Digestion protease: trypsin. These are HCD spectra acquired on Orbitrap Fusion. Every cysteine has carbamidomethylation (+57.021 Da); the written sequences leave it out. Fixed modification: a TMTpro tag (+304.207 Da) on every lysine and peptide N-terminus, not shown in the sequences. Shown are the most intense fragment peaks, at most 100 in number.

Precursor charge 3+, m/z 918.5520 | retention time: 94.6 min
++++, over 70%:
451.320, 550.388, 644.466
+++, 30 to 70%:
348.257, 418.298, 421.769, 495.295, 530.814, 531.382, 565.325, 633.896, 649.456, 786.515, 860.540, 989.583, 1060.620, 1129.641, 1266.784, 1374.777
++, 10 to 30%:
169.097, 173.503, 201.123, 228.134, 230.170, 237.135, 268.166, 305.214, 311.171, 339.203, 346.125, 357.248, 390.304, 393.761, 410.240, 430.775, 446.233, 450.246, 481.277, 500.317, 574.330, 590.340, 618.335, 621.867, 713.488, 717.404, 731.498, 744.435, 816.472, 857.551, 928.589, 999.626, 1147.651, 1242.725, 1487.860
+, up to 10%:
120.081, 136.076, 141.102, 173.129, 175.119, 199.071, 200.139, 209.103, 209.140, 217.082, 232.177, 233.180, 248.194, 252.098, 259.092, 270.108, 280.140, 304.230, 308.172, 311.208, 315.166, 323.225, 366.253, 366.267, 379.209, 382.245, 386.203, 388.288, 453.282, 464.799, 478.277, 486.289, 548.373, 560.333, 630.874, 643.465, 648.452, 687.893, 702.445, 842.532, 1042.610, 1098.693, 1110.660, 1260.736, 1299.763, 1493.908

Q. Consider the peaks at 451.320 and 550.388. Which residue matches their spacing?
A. Observed 99.068, residue mass 99.068, matched to valine (V).

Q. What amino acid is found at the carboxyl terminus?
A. Lysine (K).

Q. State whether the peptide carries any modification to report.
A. No, nothing to report.

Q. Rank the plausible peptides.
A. {"LLLSEEASLNIPAVAAAHVVK": "99%"}

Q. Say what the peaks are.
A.
141.10	PA-CO internal
169.10	PA internal
173.13	LS-CO internal
199.07	SE-H2O internal
200.14	LN-CO internal
201.12	LS internal
209.10	AH internal
209.14	HV-CO internal
217.08	SE internal
228.13	LN internal
237.14	HV internal
259.09	EE internal
268.17	PAV internal
280.14	AAH internal
305.21	cleaved tag
308.17	AHV internal
315.17	SLN internal
339.20	PAVA internal
346.13	SEE internal
379.21	AAHV internal
386.20	ASLN internal
390.30	a1+
393.76	y4++
410.24	PAVAA internal
418.30	b1+
451.32	y1+
464.80	y6++
481.28	PAVAAA internal
500.32	y7++
531.38	b2+
550.39	y2+
633.90	y10++
644.47	b3+
649.46	y3+
713.49	b4-H2O+
731.50	b4+
786.52	y4+
842.53	b5-H2O+
857.55	y5+
860.54	b5+
928.59	y6+
989.58	b6+
999.63	y7+
1042.61	b7-H2O+
1060.62	b7+
1098.69	y8+
1129.64	b8-H2O+
1147.65	b8+
1242.73	b9-H2O+
1260.74	b9+
1266.78	y10+
1374.78	b10+
1487.86	b11+
1493.91	y12+

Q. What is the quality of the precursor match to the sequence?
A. Theory gives m/z 918.5522; the error is then -0.2 ppm.

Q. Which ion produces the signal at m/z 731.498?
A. The peak at m/z 731.498 belongs to b4+, i.e. the first 4 residues (LLLS), charge 1+.